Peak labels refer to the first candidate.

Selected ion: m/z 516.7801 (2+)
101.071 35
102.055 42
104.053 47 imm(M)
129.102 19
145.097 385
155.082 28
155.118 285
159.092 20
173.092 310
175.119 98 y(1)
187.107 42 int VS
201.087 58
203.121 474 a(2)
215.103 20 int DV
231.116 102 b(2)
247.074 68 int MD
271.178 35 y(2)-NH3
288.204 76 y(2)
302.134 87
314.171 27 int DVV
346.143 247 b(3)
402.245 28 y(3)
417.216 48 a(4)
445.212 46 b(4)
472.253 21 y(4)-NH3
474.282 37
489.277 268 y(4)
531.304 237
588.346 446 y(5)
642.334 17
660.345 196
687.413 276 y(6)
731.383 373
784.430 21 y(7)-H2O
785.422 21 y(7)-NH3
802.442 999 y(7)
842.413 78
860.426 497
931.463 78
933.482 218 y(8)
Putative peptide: VMDVVSNLR (confidence 0.99)
Molecular formula: C43H77N13O14S
Explained intensity: 57%
Bond coverage: 8 of 8
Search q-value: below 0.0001
Protein: Inosine-5'-monophosphate dehydrogenase (guaB, B2UQ38)
Position in protein: 257-265
Protein's organism: Akkermansia muciniphila
Observed mass: 1031.546 Da
Likely also present: TAEAEGWLR (2+), giving b(2) at 173.092, b(3) at 302.134, y(3) at 474.282, y(4) at 531.304, y(5) at 660.345, y(6) at 731.383, y(7) at 860.426, y(8) at 931.463

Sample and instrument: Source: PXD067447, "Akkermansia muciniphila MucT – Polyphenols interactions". The sample originates from Akkermansia muciniphila ATCC BAA-835. Sample conditions: strain: MucT (ATCC BAA-835); material: cells; medium: basal medium; treatment: vehicle control; time: 12 h. Digestion enzyme: trypsin. Instrument = Orbitrap Exploris 480; fragmentation = HCD.